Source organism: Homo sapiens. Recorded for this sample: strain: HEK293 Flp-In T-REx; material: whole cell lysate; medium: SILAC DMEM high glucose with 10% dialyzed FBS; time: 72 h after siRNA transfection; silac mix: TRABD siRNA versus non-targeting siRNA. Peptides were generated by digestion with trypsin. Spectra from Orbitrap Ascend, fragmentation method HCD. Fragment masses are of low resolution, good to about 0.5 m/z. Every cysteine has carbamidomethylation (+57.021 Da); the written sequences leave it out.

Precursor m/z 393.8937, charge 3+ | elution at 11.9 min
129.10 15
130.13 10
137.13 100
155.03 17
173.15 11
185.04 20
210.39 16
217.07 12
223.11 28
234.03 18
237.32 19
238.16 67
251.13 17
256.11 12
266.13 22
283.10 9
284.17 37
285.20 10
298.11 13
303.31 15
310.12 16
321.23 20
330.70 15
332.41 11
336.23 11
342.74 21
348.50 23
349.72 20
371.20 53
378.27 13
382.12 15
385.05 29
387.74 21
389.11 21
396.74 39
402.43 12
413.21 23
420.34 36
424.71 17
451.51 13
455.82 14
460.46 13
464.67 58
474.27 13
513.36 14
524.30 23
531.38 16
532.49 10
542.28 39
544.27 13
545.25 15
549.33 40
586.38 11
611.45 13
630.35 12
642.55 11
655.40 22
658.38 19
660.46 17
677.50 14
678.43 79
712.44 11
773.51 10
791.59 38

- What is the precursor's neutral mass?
  In daltons, 1178.659, from (m/z − 1.00728) × 3.

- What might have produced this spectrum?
  DK[+8.0142]HIEEVR[+10.0083]K[+8.0142]
Confidence in the match: 0.99
Runners-up: none

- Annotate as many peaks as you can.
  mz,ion
321.23,y2
420.34,y3
549.33,y4
678.43,y5
791.59,y6
464.67,y7^2+
513.36,b8^2+
137.13,y1-H2O
371.20,b3-H2O

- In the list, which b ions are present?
  b8.